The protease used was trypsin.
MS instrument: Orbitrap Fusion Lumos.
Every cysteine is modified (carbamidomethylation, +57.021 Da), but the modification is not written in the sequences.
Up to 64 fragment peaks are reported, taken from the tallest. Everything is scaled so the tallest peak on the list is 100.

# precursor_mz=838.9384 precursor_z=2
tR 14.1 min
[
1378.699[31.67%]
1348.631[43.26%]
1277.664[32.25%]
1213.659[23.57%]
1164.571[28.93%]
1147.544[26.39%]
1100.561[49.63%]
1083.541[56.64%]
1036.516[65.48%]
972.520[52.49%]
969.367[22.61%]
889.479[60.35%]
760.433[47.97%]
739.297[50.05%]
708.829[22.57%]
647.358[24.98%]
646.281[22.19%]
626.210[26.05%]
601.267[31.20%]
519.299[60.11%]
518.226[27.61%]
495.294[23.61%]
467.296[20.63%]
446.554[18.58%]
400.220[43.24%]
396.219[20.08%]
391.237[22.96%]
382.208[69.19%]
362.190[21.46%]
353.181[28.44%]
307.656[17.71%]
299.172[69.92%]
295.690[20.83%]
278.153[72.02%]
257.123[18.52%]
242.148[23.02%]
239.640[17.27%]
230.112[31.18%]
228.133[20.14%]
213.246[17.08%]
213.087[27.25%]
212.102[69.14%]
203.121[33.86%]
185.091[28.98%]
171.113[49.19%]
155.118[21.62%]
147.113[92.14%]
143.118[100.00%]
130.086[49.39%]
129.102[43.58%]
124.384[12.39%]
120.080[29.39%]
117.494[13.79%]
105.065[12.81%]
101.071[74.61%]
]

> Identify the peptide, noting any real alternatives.
AVQTLQM(+15.99)ELQQIMK, confident

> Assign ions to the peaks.
101.071  immonium Q
129.102  y1-H2O
130.086  y1-NH3
143.118  a2
147.113  y1
171.113  b2
212.102  int(QT-H2O)
228.133  int(VQ)
230.112  int(QT)
242.148  int(LQ)
257.123  int(QQ)
278.153  y2
299.172  b3
382.208  b4-H2O
391.237  y3
400.220  b4
495.294  b5-H2O
518.226  int(LQM(+15.99)E)
519.299  y4
647.358  y5
760.433  y6
889.479  y7
972.520  y8-CH4SO
1036.516  y8
1147.544  y9-NH3
1164.571  y9
1213.659  y10-CH4SO
1277.664  y10
1378.699  y11

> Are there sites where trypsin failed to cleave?
There are none.

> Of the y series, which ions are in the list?
y1, y2, y3, y4, y5, y6, y7, y8, y9, y10 and y11.